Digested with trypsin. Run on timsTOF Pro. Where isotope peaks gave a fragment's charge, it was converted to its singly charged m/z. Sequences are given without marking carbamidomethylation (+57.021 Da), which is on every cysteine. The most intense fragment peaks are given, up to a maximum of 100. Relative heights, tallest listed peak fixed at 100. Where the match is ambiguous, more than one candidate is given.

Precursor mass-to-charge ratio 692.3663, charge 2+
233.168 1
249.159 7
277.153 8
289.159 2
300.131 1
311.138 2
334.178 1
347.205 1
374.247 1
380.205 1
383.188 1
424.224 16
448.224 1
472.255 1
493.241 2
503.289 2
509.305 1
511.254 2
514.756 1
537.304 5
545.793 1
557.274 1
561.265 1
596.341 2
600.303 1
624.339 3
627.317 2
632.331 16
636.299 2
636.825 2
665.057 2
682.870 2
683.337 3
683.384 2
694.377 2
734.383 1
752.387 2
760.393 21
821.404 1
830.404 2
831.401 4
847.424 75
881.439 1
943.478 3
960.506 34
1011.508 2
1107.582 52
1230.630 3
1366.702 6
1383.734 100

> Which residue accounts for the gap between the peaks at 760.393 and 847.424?
Subtraction gives 87.031, which matches the residue mass of serine (S) (87.032).

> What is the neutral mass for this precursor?
Mass (neutral) 1382.718 Da, computed as (m/z − 1.00728) × 2.

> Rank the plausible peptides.
IYFLSQEK[hydroxyisobutyryl]NR, fairly high, 90%

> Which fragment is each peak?
- 249.159: a2
- 277.153: b2
- 289.159: y2
- 311.138: YF internal
- 424.224: b3
- 472.255: y7-NH3 2+
- 503.289: y3
- 511.254: YFLS internal
- 537.304: b4
- 596.341: a5
- 624.339: b5
- 627.317: y9-NH3 2+
- 632.331: y4
- 734.383: b6-H2O
- 752.387: b6
- 760.393: y5
- 830.404: y6-NH3
- 847.424: y6
- 881.439: b7
- 943.478: y7-NH3
- 960.506: y7
- 1107.582: y8

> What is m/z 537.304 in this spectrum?
m/z 537.304 is labelled b4, which refers to the first 4 residues (IYFL), charge 1+.

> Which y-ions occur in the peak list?
y2, y3, y4, y5, y6, y7 and y8.

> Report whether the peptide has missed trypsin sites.
It has none.